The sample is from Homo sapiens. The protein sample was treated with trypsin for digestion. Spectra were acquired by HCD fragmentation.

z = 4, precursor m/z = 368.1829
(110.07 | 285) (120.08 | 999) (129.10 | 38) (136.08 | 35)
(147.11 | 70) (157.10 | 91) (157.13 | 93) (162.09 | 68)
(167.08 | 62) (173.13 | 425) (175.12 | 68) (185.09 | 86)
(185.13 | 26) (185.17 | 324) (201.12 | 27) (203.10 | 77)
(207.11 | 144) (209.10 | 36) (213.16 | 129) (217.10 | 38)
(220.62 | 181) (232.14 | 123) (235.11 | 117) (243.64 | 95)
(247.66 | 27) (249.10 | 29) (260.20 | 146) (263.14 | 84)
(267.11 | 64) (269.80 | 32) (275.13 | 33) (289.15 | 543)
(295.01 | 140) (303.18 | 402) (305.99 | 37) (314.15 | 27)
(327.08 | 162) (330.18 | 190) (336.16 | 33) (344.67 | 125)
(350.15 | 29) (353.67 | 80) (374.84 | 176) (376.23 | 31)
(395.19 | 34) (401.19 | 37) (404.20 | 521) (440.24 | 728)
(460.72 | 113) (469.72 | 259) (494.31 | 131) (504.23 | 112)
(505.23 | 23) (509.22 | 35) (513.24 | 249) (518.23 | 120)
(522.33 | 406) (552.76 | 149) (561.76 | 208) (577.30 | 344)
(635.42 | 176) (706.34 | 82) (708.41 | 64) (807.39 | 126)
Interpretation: FSIPSMTEHHAGR, moderate; else FSIPSMTQ(deam)HHAGR, very weak
Another sequence also explains some of the peaks.
Observed mass: 1468.702 Da
What each peak is, taking the likeliest candidate:
120.08: imm(F)
440.24: y4
289.15: y5++
404.20: y7++
173.13: internal SI-CO
303.18: y3
577.30: y5
110.07: imm(H)
469.72: y8++
513.24: y9++
561.76: y10++
330.18: b3-H2O
220.62: y4++
374.84: y10+++
552.76: y10-H2O++
207.11: a2
807.39: y7
344.67: y6-H2O++
232.14: y2
235.11: b2
460.72: y8-H2O++
504.23: y9-H2O++
157.10: internal PS-CO
185.09: internal PS
706.34: y6
353.67: y6++
175.12: y1
267.11: internal EH
167.08: internal PS-H2O
217.10: b2-H2O
209.10: internal HA
395.19: y7-H2O++
275.13: internal HH
269.80: y7+++
249.10: internal EH-H2O
201.12: internal SI